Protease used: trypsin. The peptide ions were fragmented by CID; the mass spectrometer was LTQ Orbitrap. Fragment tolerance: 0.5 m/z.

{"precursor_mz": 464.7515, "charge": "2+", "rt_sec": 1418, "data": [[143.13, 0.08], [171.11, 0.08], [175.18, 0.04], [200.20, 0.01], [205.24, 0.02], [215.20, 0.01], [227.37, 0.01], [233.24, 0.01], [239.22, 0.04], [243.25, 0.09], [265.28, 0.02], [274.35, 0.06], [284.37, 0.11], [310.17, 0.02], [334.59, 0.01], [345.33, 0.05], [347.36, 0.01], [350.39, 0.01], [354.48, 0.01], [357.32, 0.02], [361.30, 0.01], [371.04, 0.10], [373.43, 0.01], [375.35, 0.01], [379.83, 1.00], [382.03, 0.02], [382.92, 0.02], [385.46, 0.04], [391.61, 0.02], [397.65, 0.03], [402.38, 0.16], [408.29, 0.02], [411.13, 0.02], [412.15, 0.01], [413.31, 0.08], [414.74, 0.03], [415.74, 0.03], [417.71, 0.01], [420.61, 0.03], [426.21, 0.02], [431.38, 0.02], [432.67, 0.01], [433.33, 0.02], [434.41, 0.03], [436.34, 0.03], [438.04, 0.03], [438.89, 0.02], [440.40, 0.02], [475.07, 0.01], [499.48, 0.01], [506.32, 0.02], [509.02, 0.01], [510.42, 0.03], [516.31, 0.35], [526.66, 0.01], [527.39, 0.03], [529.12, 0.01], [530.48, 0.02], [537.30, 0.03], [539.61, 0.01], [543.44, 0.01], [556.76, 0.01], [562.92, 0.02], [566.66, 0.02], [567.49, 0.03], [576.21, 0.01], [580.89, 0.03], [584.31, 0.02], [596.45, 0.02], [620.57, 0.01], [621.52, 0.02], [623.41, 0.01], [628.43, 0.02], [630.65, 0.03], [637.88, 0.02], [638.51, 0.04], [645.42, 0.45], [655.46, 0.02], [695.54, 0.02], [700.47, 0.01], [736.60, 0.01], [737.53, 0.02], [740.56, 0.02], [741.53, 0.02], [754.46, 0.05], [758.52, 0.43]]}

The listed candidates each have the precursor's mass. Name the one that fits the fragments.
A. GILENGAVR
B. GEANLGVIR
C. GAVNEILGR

The peptide is GILENGAVR (A). Totals of matched b and y ions: 16 for A, 3 for B and 5 for C.

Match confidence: almost certain
Identified fragments: y(7)^2 379.83, y(6) 645.42, y(7) 758.52, y(5) 516.31, y(4) 402.38, b(3) 284.37, y(7)-H2O^2 371.04, b(2) 171.11, b(4) 413.31, a(2) 143.13, y(2) 274.35, y(3) 345.33, b(8) 754.46, y(1) 175.18, b(5) 527.39, y(8)^2 436.34, b(5)-NH3 510.42, b(8)-NH3 737.53, y(7)-H2O 740.56, b(7) 655.46, y(6)-NH3 628.43